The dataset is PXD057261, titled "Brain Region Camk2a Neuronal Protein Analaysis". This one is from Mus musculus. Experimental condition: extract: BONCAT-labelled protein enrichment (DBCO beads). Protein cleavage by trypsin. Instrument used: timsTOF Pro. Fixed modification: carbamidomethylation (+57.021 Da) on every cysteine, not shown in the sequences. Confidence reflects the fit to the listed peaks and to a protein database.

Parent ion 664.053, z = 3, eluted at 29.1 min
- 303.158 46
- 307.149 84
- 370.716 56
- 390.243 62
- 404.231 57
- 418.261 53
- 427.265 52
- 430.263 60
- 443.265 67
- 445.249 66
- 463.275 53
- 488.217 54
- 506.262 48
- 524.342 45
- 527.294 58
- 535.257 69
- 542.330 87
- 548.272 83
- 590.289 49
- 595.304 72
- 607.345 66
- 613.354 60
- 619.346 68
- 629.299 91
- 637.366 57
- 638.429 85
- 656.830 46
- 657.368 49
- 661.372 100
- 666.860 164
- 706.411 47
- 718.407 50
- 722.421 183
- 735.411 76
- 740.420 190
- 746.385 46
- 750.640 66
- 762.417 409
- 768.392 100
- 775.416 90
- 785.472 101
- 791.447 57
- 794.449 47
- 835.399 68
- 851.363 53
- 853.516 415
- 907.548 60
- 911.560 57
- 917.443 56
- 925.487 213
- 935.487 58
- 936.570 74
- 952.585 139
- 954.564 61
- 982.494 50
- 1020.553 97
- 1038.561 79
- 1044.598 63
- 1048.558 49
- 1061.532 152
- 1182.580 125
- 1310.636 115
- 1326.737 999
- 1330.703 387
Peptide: NSLKVPTLVLYTLQICK [99%]
Mods: only the fixed ones | Cleavages seen: 9 of 16 | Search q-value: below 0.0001 | Species: Mus musculus | Order taken from the database: N1-K4, P6-T7, L13-I15, C16-K17
Annotation: 307.15 y2 | 370.72 b7^2+ | 418.26 b8-H2O^2+ | 427.27 b8^2+ | 443.27 b4 | 506.26 internal-YTLQ | 524.34 b10-H2O^2+ | 542.33 b5 | 661.37 y5 | 722.42 b7-H2O | 740.42 b7 | 762.42 y6 | 853.52 b8 | 925.49 y7 | 952.59 b9 | 1020.55 y8-H2O | 1038.56 y8